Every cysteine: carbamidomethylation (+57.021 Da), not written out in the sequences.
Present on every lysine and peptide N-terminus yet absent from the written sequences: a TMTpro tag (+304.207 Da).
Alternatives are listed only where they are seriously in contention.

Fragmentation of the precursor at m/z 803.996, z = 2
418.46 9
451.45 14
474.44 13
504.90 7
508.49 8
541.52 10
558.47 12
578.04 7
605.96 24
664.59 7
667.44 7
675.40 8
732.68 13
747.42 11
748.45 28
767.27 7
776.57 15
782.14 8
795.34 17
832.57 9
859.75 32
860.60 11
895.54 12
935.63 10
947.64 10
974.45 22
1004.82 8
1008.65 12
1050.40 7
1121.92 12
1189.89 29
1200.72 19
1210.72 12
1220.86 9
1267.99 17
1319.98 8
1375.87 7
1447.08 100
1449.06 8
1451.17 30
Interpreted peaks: [(859.75, "y7"), (1189.89, "y10"), (418.46, "b1"), (748.45, "b4"), (895.54, "b5"), (1008.65, "b6"), (1121.92, "b7"), (1220.86, "b8"), (1319.98, "b9"), (795.34, "parent-H2O++"), (860.60, "y7 isotope")]
Ranking:
1) INTDFLLVVLR, confident
Modified residues: only the fixed ones
Monoisotopic mass: 1605.9779 Da
Explained intensity: 29%
Protein's organism: Mus musculus
Termini: one end was not made by the enzyme

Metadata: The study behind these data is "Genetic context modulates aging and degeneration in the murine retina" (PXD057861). The material is from Mus musculus. The enzyme used for digestion was trypsin. Mass spectrometer Orbitrap Eclipse, fragmentation CID. Expect fragment mass errors of up to 0.5 m/z.